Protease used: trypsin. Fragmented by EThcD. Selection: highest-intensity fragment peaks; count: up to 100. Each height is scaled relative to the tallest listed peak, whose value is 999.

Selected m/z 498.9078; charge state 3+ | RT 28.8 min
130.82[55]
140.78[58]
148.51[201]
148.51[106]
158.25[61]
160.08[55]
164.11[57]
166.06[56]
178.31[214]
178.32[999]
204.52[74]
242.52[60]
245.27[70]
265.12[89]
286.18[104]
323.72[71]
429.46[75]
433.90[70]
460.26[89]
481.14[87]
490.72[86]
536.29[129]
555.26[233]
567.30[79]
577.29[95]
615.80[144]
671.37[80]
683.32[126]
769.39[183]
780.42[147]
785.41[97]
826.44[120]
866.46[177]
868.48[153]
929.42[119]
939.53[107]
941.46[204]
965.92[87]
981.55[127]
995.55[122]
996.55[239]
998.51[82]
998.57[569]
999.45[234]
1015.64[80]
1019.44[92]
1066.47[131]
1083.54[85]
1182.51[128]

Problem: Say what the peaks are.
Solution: [(615.80, "y11++"), (567.30, "z5+"), (826.44, "z7+"), (941.46, "z8+"), (1083.54, "z10+"), (265.12, "b2+"), (555.26, "c5+"), (929.42, "c8+"), (1066.47, "c9+"), (683.32, "c12++")]

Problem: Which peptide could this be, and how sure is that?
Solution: {"YTMAADMKHDIAK": "99%"}

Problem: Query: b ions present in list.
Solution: b2.